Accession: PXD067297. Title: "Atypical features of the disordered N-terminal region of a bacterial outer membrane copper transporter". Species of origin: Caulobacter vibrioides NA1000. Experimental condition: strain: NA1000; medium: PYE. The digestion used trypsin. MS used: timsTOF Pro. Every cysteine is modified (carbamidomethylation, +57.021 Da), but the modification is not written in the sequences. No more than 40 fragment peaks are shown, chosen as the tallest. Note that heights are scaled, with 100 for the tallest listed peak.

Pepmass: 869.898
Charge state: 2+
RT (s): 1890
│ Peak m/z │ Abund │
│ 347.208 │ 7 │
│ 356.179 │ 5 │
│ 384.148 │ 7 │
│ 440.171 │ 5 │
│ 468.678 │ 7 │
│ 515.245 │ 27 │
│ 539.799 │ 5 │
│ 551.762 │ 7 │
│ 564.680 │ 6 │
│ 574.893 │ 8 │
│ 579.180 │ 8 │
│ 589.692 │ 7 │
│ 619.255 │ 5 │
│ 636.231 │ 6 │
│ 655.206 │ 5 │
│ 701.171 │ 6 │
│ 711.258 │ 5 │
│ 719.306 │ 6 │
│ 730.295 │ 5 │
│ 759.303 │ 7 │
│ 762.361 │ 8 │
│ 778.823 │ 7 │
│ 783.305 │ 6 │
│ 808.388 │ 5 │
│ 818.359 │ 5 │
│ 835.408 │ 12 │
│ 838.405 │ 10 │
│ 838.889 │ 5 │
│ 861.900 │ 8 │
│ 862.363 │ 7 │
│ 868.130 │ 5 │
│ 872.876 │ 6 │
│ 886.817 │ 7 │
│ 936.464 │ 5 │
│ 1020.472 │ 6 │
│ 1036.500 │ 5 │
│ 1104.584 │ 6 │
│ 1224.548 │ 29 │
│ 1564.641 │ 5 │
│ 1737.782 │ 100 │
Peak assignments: y3 +TAR (347.21) | y8 (808.39) | y11 +GGN (1036.50) | y13 +GM (1224.55) | b6 (515.25) | b5-H2O (384.15)
Putative IDs:
- SEGGALGMGGNSGGLM[Oxidation]TAR - less likely
- SEGGALGM[Oxidation]GGNSGGLMTAR - less likely
Observed mass: 1737.781 Da